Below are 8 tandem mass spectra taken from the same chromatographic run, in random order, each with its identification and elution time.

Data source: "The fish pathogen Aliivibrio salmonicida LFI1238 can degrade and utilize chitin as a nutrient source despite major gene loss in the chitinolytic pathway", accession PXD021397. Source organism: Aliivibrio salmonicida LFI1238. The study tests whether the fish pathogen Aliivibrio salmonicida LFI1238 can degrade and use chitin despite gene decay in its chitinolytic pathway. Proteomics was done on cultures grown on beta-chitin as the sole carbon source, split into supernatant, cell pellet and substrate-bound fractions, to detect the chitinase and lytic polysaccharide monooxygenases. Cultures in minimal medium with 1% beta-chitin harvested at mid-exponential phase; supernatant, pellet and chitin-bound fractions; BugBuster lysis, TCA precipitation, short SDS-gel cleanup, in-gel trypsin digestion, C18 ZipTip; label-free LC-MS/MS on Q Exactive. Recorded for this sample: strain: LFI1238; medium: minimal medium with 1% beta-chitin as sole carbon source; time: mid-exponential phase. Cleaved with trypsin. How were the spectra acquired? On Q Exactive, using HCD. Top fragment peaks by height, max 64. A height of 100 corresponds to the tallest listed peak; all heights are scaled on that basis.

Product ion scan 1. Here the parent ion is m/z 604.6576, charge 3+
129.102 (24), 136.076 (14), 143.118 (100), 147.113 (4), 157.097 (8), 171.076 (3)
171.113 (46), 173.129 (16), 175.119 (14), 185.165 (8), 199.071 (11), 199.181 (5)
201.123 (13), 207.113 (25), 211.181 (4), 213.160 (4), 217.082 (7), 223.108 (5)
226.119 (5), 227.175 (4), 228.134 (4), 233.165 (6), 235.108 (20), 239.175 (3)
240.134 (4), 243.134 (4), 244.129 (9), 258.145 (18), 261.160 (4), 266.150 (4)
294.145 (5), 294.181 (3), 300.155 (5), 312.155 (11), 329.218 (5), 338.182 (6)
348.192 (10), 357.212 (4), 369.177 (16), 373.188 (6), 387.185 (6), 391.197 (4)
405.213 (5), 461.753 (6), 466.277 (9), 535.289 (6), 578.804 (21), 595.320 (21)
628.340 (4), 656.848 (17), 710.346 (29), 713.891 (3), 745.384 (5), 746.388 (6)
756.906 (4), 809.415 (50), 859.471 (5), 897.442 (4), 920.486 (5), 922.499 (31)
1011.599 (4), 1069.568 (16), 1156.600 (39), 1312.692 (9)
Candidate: GLESLGVSFIVDEKYR
How sure: almost certain, 99%
Interpreted peaks: 175.119: y1 | 338.182: y2 | 466.277: y3 | 595.320: y4 | 710.346: y5 | 809.415: y6 | 405.213: y6++ | 922.499: y7 | 461.753: y7++ | 1069.568: y8 | 535.289: y8++ | 1156.600: y9 | 578.804: y9++ | 628.340: y10++ | 1312.692: y11 | 656.848: y11++ | 756.906: y13++ | 171.113: b2 | 300.155: b3 | 387.185: b4 | 369.177: b4-H2O | 143.118: a2 | 129.102: internal-GV-CO | 157.097: internal-GV | 173.129: internal-SL-CO | 185.165: internal-IV-CO | 199.071: internal-ES-H2O | 201.123: internal-SL | 207.113: internal-SF-CO | 213.160: internal-IV | 217.082: internal-ES | 226.119: internal-GVS-H2O | 233.165: internal-FI-CO | 235.108: internal-SF | 240.134: internal-EK-H2O | 243.134: internal-LE | 244.129: internal-GVS | 258.145: internal-EK | 261.160: internal-FI | 348.192: internal-SFI | 357.212: internal-SLGV | 391.197: internal-GVSF | 136.076: imm(Y)
tR = 44.4 min

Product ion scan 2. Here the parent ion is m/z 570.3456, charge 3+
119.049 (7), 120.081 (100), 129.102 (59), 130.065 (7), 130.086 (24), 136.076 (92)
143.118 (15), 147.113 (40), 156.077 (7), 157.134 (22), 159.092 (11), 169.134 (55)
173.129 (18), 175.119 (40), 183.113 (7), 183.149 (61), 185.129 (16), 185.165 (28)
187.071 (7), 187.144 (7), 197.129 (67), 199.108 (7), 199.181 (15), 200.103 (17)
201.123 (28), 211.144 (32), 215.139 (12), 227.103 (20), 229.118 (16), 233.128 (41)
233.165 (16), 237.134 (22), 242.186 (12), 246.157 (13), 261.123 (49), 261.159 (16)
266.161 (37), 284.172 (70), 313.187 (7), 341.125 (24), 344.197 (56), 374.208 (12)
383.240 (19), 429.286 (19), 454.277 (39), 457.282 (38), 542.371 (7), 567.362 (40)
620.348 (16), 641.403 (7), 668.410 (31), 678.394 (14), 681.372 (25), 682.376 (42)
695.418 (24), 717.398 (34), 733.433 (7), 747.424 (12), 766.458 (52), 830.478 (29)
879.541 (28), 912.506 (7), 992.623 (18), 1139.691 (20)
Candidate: YPIPVFLLAQLAVHK
How sure: almost certain, 99%
Interpreted peaks: 147.113: y1 | 284.172: y2 | 383.240: y3 | 454.277: y4 | 567.362: y5 | 695.418: y6 | 766.458: y7 | 879.541: y8 | 992.623: y9 | 1139.691: y10 | 668.410: y12++ | 261.123: b2 | 374.208: b3 | 717.398: b6 | 830.478: b7 | 129.102: y1-H2O | 130.086: y1-NH3 | 266.161: y2-H2O | 678.394: y6-NH3 | 233.128: a2 | 157.134: internal-LA-CO | 169.134: internal-PV-CO | 183.149: internal-PI-CO | 185.129: internal-LA | 197.129: internal-PV | 200.103: internal-AQ | 211.144: internal-PI | 233.165: internal-FL-CO | 237.134: internal-VH | 261.159: internal-FL | 313.187: internal-LAQ | 344.197: internal-PVF | 457.282: internal-IPVF | 641.403: internal-PVFLLA | 120.081: imm(F) | 136.076: imm(Y)
tR = 57.7 min

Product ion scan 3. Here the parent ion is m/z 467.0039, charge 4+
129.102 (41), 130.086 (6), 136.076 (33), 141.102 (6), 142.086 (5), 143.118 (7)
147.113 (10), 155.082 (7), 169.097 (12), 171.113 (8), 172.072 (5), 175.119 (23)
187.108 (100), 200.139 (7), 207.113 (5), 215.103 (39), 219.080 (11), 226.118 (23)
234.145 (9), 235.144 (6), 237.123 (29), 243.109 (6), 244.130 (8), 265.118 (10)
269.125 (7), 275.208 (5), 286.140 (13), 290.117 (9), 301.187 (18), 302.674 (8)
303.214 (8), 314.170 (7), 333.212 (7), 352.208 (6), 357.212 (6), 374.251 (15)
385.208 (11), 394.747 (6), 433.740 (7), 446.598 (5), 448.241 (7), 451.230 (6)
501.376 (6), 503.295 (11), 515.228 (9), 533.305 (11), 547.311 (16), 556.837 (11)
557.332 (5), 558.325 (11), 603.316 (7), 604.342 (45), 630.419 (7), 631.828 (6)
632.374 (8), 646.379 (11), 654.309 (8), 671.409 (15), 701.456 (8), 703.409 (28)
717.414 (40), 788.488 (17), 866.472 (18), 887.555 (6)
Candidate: VDKIFGPGNAYVTEAKR
How sure: almost certain, 99%
Interpreted peaks: 175.119: y1 | 303.214: y2 | 374.251: y3 | 503.295: y4 | 604.342: y5 | 302.674: y5++ | 703.409: y6 | 352.208: y6++ | 235.144: y6+++ | 866.472: y7 | 433.740: y7++ | 603.316: y11++ | 631.828: y12++ | 215.103: b2 | 187.108: a2 | 155.082: internal-GP | 172.072: internal-GN | 200.139: internal-AK | 243.109: internal-GNA | 244.130: internal-DK | 269.125: internal-PGN | 357.212: internal-DKI | 136.076: imm(Y)
Likely co-fragmented peptide: M(ox)AAPQVSAEILKK [z=3] - 147.113: y1 | 219.080: b2 | 275.208: y2 | 290.117: b3 | 501.376: y4 | 515.228: b5 | 630.419: y5 | 701.456: y6 | 788.488: y7 | 887.555: y8
tR = 20.7 min

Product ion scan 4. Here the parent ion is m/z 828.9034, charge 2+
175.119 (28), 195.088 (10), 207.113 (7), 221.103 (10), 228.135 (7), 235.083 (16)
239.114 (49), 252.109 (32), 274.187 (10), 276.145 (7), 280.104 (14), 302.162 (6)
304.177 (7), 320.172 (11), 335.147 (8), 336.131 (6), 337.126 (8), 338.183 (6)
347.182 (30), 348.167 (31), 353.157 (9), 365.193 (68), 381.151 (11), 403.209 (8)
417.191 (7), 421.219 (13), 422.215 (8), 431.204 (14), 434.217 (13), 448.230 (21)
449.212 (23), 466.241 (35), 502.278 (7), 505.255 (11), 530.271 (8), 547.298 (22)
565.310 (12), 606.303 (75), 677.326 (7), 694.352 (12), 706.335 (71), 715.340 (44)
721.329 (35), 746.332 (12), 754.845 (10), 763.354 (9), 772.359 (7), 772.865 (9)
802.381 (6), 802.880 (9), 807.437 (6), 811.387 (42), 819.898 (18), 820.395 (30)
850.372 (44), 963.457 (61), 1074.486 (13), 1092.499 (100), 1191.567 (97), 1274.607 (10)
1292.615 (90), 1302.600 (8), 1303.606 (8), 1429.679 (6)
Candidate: INHTVELEDTAC(cam)VR
How sure: almost certain, 99%
Interpreted peaks: 175.119: y1 | 274.187: y2 | 434.217: y3 | 505.255: y4 | 606.303: y5 | 721.329: y6 | 850.372: y7 | 963.457: y8 | 1092.499: y9 | 1191.567: y10 | 1292.615: y11 | 1429.679: y12 | 715.340: y12++ | 772.359: y13++ | 228.135: b2 | 365.193: b3 | 466.241: b4 | 565.310: b5 | 694.352: b6 | 807.437: b7 | 417.191: y3-NH3 | 1074.486: y9-H2O | 1274.607: y11-H2O | 706.335: y12-H2O++ | 763.354: y13-H2O++ | 347.182: b3-H2O | 348.167: b3-NH3 | 448.230: b4-H2O | 449.212: b4-NH3 | 547.298: b5-H2O | 677.326: b6-NH3 | 819.898: precursor-H2O++ | 820.395: precursor-NH3++ | 221.103: internal-HT-H2O | 239.114: internal-HT | 252.109: internal-NH | 320.172: internal-HTV-H2O | 335.147: internal-NHT-H2O | 338.183: internal-HTV | 353.157: internal-NHT | 772.865: y13++ M+1
tR = 18.4 min

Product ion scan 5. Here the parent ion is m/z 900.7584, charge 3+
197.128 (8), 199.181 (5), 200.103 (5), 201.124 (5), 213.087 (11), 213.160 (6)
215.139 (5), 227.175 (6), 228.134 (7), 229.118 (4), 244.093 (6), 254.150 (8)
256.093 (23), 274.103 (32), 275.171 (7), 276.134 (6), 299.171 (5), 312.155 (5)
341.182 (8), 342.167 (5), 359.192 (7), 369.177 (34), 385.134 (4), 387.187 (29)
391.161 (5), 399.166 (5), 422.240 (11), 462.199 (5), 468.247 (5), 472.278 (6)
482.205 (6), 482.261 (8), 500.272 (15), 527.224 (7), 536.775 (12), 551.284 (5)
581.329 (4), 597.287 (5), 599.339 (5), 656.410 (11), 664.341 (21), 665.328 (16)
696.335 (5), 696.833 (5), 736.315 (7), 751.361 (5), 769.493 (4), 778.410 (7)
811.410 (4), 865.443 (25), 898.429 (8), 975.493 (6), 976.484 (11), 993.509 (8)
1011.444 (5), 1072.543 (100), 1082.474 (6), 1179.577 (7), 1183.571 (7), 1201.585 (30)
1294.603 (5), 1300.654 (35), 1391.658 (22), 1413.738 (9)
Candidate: LGYSEADFQAVQPDWQSINEFGAK
How sure: almost certain, 99%
Interpreted peaks: 275.171: y3 | 422.240: y4 | 551.284: y5 | 665.328: y6 | 778.410: y7 | 865.443: y8 | 993.509: y9 | 1179.577: y10 | 1294.603: y11 | 1391.658: y12 | 696.335: y12++ | 736.315: b7 | 1011.444: b9 | 1082.474: b10 | 201.124: y2-NH3 | 975.493: y9-H2O | 976.484: y9-NH3 | 751.361: y13-H2O++ | 276.134: internal-FGA | 299.171: internal-QAV | 391.161: internal-DFQ | 399.166: internal-PDW | 462.199: internal-ADFQ | 527.224: internal-QPDW | 696.833: y12++ M+1
Likely co-fragmented peptide: DGTLIVEPPVDFQVDR [z=2] - 274.103: b3 | 387.187: b4 | 500.272: b5 | 599.339: b6 | 664.341: y5 | 1072.543: y9 | 1201.585: y10 | 1300.654: y11 | 1413.738: y12
tR = 52.5 min

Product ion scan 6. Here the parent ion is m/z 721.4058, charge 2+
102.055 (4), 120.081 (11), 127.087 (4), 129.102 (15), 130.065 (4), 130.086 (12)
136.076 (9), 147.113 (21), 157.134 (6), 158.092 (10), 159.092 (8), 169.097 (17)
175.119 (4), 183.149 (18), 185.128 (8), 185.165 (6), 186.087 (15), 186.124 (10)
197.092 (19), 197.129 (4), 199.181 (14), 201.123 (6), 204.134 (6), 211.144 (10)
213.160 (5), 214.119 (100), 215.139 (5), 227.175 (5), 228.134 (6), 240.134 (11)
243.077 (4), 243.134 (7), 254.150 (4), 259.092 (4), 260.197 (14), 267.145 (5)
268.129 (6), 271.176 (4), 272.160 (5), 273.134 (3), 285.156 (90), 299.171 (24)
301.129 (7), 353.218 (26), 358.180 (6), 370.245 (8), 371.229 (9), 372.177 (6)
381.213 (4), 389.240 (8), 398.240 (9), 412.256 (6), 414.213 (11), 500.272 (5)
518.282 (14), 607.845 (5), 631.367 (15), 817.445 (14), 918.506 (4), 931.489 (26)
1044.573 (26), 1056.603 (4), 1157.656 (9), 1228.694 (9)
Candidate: VNALLNWLEELK
How sure: almost certain, 99%
Interpreted peaks: 147.113: y1 | 260.197: y2 | 389.240: y3 | 518.282: y4 | 631.367: y5 | 817.445: y6 | 931.489: y7 | 1044.573: y8 | 1157.656: y9 | 1228.694: y10 | 214.119: b2 | 285.156: b3 | 398.240: b4 | 129.102: y1-H2O | 130.086: y1-NH3 | 371.229: y3-H2O | 500.272: y4-H2O | 197.092: b2-NH3 | 267.145: b3-H2O | 268.129: b3-NH3 | 381.213: b4-NH3 | 186.124: a2 | 370.245: a4 | 157.134: internal-AL-CO | 158.092: internal-NA-CO | 185.128: internal-AL | 186.087: internal-NA | 199.181: internal-LL-CO | 215.139: internal-LE-CO | 227.175: internal-LL | 228.134: internal-LN | 243.134: internal-LE | 259.092: internal-EE | 273.134: internal-NW-CO | 299.171: internal-NAL | 301.129: internal-NW | 372.177: internal-LEE | 412.256: internal-NALL | 414.213: internal-LNW | 102.055: imm(E) | 159.092: imm(W)
tR = 61.6 min

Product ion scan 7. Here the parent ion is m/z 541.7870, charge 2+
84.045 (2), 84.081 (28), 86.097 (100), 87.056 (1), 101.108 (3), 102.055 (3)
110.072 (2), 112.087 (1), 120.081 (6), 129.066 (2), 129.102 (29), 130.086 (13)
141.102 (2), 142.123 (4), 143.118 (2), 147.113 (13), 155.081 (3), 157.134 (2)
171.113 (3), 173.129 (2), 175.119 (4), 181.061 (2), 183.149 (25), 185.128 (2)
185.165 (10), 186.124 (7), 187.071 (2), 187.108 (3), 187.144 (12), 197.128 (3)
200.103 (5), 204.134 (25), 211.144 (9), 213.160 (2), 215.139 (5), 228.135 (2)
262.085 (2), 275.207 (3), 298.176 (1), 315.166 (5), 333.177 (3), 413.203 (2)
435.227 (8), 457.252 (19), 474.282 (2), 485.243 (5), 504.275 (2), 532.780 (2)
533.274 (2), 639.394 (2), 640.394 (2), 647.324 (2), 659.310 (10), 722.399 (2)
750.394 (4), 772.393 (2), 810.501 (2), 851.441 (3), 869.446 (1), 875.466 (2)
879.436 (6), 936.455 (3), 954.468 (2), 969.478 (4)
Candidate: IGFRFEEGK
How sure: almost certain, 99%
Interpreted peaks: 147.113: y1 | 204.134: y2 | 333.177: y3 | 969.478: y8 | 485.243: y8++ | 171.113: b2 | 474.282: b4 | 750.394: b6 | 879.436: b7 | 936.455: b8 | 129.102: y1-H2O | 130.086: y1-NH3 | 186.124: y2-H2O | 187.108: y2-NH3 | 315.166: y3-H2O | 457.252: b4-NH3 | 143.118: a2 | 722.399: a6 | 851.441: a7 | 532.780: precursor-H2O++ | 533.274: precursor-NH3++ | 187.071: internal-EG | 84.045: imm(E-H2O) | 84.081: imm(K-NH3) | 86.097: imm(L/I) | 101.108: imm(K) | 102.055: imm(E) | 112.087: imm(R-NH3) | 120.081: imm(F)
tR = 20.8 min

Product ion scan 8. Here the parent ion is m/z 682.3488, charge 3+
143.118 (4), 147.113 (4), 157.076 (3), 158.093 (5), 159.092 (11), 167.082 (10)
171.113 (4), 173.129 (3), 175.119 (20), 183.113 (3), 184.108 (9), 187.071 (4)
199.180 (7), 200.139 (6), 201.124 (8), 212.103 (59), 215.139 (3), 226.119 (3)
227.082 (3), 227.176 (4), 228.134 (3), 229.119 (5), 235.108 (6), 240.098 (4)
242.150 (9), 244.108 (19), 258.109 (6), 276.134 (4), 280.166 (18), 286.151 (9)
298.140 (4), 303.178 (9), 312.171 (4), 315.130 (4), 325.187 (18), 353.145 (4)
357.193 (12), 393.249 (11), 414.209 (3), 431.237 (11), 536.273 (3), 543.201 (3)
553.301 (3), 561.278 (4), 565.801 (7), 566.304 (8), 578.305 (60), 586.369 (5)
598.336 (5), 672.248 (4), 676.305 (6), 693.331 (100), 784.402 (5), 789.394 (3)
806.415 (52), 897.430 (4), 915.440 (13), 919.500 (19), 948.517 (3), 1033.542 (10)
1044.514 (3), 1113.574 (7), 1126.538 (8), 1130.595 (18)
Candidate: WGLLQEGMPNLLDFQQR
How sure: almost certain, 99%
Interpreted peaks: 175.119: y1 | 303.178: y2 | 431.237: y3 | 578.305: y4 | 693.331: y5 | 806.415: y6 | 919.500: y7 | 1033.542: y8 | 1130.595: y9 | 565.801: y9++ | 244.108: b2 | 357.193: b3 | 598.336: b5 | 784.402: b7 | 915.440: b8 | 1126.538: b10 | 158.093: y1-NH3 | 286.151: y2-NH3 | 414.209: y3-NH3 | 561.278: y4-NH3 | 676.305: y5-NH3 | 789.394: y6-NH3 | 1113.574: y9-NH3 | 897.430: b8-H2O | 143.118: internal-GL-CO | 171.113: internal-GL | 184.108: internal-PN-CO | 187.071: internal-EG | 199.180: internal-LL-CO | 200.139: internal-NL-CO | 201.124: internal-LD-CO | 212.103: internal-PN | 227.176: internal-LL | 228.134: internal-NL | 229.119: internal-LD | 240.098: internal-QE-H2O | 242.150: internal-LQ | 258.109: internal-QE | 276.134: internal-FQ | 315.130: internal-QEG | 325.187: internal-PNL | 553.301: internal-PNLLD | 159.092: imm(W) | 566.304: y9++ M+1
tR = 62.1 min